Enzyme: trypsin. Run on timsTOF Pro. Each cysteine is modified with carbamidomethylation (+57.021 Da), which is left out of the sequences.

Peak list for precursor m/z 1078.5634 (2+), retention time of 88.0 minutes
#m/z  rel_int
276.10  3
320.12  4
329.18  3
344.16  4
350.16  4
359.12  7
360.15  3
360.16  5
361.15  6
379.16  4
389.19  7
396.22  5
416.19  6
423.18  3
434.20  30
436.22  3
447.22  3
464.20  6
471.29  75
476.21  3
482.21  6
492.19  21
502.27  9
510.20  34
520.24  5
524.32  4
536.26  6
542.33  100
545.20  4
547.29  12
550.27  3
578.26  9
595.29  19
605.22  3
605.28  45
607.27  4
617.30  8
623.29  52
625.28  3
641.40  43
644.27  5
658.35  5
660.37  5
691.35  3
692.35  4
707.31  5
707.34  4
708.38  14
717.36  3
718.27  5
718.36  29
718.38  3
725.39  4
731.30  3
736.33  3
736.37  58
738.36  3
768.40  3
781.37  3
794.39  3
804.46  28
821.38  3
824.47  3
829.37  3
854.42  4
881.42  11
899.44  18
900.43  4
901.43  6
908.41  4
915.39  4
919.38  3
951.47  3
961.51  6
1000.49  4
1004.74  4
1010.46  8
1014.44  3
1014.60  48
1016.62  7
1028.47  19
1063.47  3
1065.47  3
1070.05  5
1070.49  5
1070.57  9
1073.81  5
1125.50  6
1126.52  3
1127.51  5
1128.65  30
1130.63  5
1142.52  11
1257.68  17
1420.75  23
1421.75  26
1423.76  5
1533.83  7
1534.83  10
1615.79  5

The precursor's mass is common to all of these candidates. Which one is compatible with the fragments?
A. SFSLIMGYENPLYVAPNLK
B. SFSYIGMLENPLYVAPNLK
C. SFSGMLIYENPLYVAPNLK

Option: C; peptide: SFSGMLIYENPLYVAPNLK. The b and y ion matches total 13 for A, 11 for B and 17 for C.

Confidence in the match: 0.99
Fragment matches: 276.10 -> internal SGM, 361.15 -> b4-18, 379.16 -> b4, 389.19 -> internal SGML, 396.22 -> internal APNL, 471.29 -> y4, 492.19 -> b5-18, 510.20 -> b5, 520.24 -> internal IYEN, 542.33 -> y5, 595.29 -> a6, 605.28 -> b6-18, 623.29 -> b6, 641.40 -> y6, 708.38 -> a7, 718.36 -> b7-18, 736.37 -> b7, 804.46 -> y7, 881.42 -> b8-18, 899.44 -> b8, 961.51 -> y17^2, 1010.46 -> b9-18, 1014.60 -> y9, 1028.47 -> b9, 1070.05 -> prec-17^2, 1125.50 -> b10-17, 1128.65 -> y10, 1142.52 -> b10, 1257.68 -> y11, 1420.75 -> y12, 1421.75 -> y12 M+1, 1533.83 -> y13, 1534.83 -> y13 M+1